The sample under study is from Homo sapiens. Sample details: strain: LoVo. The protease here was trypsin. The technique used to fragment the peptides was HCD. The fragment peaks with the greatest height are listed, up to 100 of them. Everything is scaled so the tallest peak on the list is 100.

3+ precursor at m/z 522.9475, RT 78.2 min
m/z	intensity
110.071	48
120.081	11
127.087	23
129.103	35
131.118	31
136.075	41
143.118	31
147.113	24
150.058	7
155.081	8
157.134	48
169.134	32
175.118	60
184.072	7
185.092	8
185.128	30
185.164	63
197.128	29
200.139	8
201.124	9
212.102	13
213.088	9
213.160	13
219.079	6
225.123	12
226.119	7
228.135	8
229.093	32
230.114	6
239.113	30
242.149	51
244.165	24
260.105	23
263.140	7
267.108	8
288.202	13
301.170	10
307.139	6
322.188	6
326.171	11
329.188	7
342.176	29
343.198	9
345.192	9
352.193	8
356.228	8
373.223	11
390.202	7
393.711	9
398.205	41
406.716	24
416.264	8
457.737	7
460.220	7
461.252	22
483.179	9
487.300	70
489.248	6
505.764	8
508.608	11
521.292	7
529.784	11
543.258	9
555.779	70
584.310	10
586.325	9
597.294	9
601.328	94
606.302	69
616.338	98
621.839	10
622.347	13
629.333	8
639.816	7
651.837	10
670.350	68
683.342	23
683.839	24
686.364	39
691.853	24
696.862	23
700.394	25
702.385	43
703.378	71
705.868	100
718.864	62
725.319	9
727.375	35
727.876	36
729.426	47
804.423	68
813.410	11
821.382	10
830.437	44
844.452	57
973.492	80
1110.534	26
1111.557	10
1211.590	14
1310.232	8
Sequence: [Carbamyl]-IAKTHEDIEAQIR, probability 99%
Modified residues: carbamylation on the N-terminus
Monoisotopic mass: 1565.8162 Da
Precursor mass error: +2.9 ppm
Share of listed intensity explained: 36%
Protein match: Splicing factor 3B subunit 1 (SF3B1, O75533)
Protein positions: 4-16
Protein's organism: Homo sapiens
Explained peaks: y1+ (175.118), y2+ (288.202), y3+ (416.264), y4+ (487.300), y5+ (616.338), y6+ (729.426), y7+ (844.452), y8+ (973.492), y9++ (555.779), y10+ (1211.590), y10++ (606.302), y11++ (670.350), y12++ (705.868), b2+ (228.135), b3+ (356.228), b12++ (696.862), y10-H2O++ (597.294), b7-NH3+ (821.382), a1+ (129.103), a2+ (200.139), int THED (483.179), imm(H) (110.071)